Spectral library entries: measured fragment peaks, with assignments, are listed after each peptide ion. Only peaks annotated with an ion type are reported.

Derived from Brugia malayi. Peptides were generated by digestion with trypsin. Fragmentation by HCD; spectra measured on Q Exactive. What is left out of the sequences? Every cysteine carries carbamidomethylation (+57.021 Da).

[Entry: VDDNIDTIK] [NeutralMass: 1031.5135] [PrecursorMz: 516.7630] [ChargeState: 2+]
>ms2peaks
129.102; 871 [y1-H2O]
130.086; 529 [y1-NH3]
147.112; 788 [y1]
187.107; 511 [a2]
215.101; 550 [b2]
260.195; 159 [y2]
345.102; 261 [int. DDN]
361.242; 204 [y3]
476.268; 302 [y4]
589.352; 159 [y5]
818.420; 743 [y7]
933.447; 1000 [y8]
//
Estimated confidence: high, 99%

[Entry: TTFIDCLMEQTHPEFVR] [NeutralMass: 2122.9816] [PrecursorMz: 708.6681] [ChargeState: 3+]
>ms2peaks
101.071; 83 [immonium Q]
102.055; 48 [immonium E]
110.071; 390 [immonium H]
120.080; 1000 [immonium F]
133.042; 64 [immonium C(cam)]
175.107; 141 [a2]
175.118; 122 [y1]
185.091; 131 [b2-H2O]
203.102; 112 [b2]
221.127; 66 [int. TF-CO]
227.102; 112 [int. PE]
233.163; 182 [int. FI-CO]
249.122; 42 [int. TF]
261.158; 96 [int. FI]
276.063; 111 [int. DC]
332.159; 142 [b3-H2O]
350.169; 39 [b3]
374.169; 67 [int. PEF]
389.146; 102 [int. IDC]
421.253; 42 [y3]
637.298; 46 [y10^2]
641.296; 46 [y15^3]
647.348; 265 [y5]
773.856; 46 [y12^2]
774.358; 61 [y12^2 iso1]
784.407; 61 [y6]
831.367; 158 [y13^2]
885.455; 65 [y7]
887.912; 85 [y14^2]
961.444; 98 [y15^2]
1013.507; 45 [y8]
1142.555; 61 [y9]
//
Estimated confidence: high, 99%

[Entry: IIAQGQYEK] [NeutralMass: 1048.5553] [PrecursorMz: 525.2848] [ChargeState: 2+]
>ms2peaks
101.071; 95 [immonium Q]
102.055; 22 [immonium E]
129.102; 183 [y1-H2O]
130.086; 102 [y1-NH3]
136.076; 218 [immonium Y]
147.113; 127 [y1]
185.128; 25 [int. IA]
186.087; 186 [int. QG]
199.181; 1000 [a2]
200.103; 185 [int. AQ]
227.175; 362 [b2]
257.124; 33 [int. AQG]
258.145; 130 [y2-H2O]
276.156; 43 [y2]
293.113; 27 [int. YE]
298.213; 28 [b3]
314.146; 39 [int. QGQ]
403.196; 20 [y7-H2O^2]
439.219; 98 [y3]
624.298; 202 [y5]
735.332; 100 [y6-NH3]
752.354; 42 [y6]
806.375; 29 [y7-NH3]
823.394; 991 [y7]
936.478; 86 [y8]
//
Estimated confidence: high, 99%